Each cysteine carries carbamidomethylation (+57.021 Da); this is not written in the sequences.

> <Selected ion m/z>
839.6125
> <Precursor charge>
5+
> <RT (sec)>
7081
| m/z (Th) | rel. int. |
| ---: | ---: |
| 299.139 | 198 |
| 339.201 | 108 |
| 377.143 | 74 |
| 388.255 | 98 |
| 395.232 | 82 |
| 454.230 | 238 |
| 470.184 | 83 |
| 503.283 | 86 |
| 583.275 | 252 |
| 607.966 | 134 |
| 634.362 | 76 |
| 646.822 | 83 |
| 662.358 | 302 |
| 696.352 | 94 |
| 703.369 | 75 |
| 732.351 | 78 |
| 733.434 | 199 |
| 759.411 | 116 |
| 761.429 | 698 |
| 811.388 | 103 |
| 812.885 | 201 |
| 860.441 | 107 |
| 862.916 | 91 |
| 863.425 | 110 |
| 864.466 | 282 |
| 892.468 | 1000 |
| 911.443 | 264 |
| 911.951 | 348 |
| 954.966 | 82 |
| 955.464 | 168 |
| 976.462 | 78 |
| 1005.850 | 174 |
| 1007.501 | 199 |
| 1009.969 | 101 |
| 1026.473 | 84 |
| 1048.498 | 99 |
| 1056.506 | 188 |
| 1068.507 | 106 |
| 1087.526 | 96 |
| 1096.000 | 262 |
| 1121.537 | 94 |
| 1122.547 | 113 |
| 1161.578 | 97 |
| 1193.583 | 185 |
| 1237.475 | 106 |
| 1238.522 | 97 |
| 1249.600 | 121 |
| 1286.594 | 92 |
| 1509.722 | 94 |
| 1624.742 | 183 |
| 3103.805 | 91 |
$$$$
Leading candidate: IDEPGAIDPDSASNVVEGHGLVLSPGFIDVHTHDDTNVVR
Reliability: 90%
Calculated mass: 4193.0301 Da | Explained intensity: 30% | Cleavages seen: 11 of 39 | Organism: Cupriavidus metallidurans | Stretches of unproven order: I1-A6, P9-L23, G26-D29, H33-D34, D35-R40
Fragment assignments:
339.201 → int. PGAI
454.230 → int. PGAID
583.275 → b6
607.966 → y16^3
646.822 → y11^2
696.352 → b7
703.369 → y6
811.388 → b8
862.916 → y15^2
863.425 → y15^2 13C
911.443 → y16^2
911.951 → y16^2 13C
954.966 → y17^2
955.464 → y8
1056.506 → y9
1193.583 → y10

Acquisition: The sample derives from Cupriavidus metallidurans CH34. Experimental condition: medium: Tris-buffered mineral salt medium with sodium gluconate. Proteins were subjected to digestion with trypsin. Run on Orbitrap Exploris 480, fragmented with HCD.